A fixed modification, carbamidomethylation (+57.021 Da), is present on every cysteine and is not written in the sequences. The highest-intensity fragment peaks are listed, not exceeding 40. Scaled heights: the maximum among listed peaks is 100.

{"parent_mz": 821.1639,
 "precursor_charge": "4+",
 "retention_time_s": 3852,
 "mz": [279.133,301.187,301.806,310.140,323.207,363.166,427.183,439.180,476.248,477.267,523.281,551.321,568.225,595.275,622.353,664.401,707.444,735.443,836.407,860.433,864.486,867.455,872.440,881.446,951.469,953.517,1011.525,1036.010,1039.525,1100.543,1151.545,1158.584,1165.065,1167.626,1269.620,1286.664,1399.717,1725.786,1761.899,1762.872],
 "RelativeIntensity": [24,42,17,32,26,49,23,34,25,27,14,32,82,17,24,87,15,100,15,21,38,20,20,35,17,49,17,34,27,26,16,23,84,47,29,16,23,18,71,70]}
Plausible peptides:
* TAW(+3.99)LQGGLAHKPAPEEAPPDEEPPKEVLAEA	0.40
Assigned peaks:
310.140	int. PPD
323.207	int. PPK
363.166	b3
427.183	int. APEE
439.180	int. PPDE
476.248	b4
477.267	y9++
551.321	int. PPKEV
568.225	int. PPDEE
664.401	int. PPKEVL
872.440	b17-H2O++
881.446	b17++
953.517	y9
1036.010	b20++
1039.525	b10
1100.543	b21++
1165.065	b22++
1167.626	b11
1761.899	b17

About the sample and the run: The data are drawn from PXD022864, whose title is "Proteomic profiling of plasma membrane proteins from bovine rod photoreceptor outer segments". The study's record names Bos taurus and Mus musculus. Conditions of this sample: material: retina serial section; section number: 3. Proteins were subjected to digestion with trypsin. Measured on Q Exactive HF (HCD).